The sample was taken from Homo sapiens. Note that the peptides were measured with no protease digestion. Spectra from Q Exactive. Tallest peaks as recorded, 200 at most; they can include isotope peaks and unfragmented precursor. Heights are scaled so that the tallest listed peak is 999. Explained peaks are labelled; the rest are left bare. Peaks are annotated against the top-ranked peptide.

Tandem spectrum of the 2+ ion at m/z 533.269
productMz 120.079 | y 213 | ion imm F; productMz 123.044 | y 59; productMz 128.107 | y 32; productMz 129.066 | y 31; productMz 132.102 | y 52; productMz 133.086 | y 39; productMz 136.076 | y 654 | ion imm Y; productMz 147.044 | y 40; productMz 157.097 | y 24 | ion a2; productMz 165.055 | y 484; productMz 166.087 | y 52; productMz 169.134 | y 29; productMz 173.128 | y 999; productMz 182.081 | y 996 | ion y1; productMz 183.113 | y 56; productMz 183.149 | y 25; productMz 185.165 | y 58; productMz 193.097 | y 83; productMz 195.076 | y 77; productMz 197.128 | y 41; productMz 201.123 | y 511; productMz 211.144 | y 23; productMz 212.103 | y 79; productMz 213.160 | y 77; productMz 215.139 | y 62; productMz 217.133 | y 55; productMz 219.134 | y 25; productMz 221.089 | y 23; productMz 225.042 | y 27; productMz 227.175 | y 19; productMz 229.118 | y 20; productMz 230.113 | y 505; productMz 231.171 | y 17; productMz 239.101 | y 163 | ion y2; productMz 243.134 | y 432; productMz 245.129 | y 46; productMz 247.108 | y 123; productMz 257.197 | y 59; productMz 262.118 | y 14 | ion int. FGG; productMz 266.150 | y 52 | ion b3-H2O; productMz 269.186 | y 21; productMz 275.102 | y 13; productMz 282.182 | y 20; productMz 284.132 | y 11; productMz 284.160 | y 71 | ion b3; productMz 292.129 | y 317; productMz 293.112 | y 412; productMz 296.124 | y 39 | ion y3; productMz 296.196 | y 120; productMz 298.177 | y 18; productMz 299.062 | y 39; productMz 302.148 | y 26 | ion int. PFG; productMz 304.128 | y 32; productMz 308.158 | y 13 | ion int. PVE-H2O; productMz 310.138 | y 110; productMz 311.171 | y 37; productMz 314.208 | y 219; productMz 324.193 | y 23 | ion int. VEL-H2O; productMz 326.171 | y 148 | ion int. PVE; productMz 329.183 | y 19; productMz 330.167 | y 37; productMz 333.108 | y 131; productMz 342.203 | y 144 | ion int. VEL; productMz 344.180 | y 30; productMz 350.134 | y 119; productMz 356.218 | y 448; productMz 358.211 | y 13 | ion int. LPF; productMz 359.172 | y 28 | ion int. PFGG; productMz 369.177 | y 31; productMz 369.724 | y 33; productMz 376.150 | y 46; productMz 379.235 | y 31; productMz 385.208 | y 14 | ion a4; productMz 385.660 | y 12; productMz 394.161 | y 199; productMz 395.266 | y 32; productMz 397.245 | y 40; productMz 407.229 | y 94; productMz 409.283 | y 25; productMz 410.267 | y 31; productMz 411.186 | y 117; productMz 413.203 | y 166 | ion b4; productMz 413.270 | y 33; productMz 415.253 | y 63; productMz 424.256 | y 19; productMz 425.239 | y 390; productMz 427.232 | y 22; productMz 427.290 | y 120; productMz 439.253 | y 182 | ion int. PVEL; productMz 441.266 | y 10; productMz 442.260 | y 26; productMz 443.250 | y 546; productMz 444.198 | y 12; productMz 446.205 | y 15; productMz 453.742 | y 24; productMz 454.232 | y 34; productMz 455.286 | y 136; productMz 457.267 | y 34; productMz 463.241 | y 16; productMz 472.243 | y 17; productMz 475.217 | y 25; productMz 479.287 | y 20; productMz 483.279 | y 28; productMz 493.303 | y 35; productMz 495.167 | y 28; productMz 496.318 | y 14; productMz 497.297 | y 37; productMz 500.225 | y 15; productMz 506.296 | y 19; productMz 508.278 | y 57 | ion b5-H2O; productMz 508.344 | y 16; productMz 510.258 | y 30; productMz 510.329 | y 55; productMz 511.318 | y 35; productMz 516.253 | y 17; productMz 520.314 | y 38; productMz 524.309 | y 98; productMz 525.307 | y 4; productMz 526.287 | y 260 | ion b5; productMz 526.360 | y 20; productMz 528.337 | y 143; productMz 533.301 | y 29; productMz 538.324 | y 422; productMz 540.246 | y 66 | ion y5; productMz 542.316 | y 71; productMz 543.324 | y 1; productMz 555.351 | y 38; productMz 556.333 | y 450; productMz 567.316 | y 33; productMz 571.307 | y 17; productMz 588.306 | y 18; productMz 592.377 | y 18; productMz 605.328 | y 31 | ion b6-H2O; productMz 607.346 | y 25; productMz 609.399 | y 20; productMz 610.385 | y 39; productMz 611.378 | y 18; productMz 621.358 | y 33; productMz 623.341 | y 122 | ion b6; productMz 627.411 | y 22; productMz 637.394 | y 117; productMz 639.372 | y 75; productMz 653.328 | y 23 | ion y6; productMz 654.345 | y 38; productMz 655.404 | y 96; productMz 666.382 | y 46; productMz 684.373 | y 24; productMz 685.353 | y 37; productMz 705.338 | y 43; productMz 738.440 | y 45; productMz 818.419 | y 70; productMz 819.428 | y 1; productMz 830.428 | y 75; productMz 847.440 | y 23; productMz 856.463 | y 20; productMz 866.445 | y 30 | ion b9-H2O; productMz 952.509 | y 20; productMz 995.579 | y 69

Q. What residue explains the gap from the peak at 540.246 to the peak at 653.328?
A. gap=113.082; residue=leucine or isoleucine (L/I); residue mass=113.084

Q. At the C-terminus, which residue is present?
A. Y, that is, tyrosine.

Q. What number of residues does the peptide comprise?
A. Peptide length = 10 residues.

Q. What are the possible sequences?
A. SPVELPFGGY, probability 99%
Probably co-isolated: TVLELVTQY, charge 2, m/z 533.30; its peaks: b2 201.123, y2 310.138, b3 314.208, y3 411.186, b4 443.250, y4 510.258, b5 556.333, b6 655.404